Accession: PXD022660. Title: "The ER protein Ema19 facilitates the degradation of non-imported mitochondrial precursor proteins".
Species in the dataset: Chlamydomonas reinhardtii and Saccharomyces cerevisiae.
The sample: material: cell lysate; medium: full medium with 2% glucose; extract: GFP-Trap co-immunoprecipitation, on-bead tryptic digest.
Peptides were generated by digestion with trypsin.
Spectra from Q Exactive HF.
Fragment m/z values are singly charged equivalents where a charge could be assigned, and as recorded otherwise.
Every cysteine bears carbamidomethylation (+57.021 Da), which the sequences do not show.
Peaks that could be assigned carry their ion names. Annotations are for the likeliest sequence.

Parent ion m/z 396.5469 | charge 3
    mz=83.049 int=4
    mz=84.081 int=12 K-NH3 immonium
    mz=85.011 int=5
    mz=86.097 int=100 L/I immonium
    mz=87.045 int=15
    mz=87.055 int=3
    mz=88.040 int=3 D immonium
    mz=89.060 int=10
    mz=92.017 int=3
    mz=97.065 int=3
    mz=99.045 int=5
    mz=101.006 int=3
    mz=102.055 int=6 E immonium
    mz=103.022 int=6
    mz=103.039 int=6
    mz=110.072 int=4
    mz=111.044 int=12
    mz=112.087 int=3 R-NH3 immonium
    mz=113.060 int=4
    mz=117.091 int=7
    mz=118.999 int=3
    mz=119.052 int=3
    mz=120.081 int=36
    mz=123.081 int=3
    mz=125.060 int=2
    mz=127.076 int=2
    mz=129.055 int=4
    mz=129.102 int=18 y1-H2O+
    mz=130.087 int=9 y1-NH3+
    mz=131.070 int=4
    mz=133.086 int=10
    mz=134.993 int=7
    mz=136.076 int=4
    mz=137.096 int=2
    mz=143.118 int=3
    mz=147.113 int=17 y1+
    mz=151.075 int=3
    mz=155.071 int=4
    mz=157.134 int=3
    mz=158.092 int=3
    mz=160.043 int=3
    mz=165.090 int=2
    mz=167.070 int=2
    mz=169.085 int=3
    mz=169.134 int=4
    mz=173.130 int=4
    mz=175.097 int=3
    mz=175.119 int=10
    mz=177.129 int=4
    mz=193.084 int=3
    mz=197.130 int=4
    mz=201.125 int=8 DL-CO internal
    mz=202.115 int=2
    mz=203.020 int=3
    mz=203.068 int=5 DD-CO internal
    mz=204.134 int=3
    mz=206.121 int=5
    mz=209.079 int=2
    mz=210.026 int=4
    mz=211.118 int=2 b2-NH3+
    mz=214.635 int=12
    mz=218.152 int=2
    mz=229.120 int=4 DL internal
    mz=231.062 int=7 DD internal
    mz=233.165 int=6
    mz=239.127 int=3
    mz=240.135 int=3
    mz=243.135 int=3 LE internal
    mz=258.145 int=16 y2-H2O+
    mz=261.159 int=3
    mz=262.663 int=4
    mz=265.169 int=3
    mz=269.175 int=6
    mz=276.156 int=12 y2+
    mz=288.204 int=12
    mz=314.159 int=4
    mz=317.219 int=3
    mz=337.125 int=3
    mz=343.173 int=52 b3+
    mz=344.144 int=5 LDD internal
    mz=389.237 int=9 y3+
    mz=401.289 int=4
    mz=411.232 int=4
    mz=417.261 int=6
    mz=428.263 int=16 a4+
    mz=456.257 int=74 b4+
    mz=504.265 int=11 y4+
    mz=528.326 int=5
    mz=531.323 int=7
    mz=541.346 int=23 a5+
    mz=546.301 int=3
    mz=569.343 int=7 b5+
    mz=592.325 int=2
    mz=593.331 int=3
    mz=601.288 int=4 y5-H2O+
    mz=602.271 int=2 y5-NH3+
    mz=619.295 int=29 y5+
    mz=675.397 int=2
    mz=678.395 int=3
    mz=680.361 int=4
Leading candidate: ARDLLDDLEK
Chance of being right: 99%
Elemental formula: C50H86N14O19
Precursor mass error: -0.4 ppm
Share of listed intensity explained: 57%
Cleavages seen: 7 of 9
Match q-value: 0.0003
Source protein: 26S proteasome regulatory subunit RPN9 (RPN9, Q04062)
Residues: 146-155
Measured neutral mass: 1186.619 Da
Residues the ladder does not order: A1-D3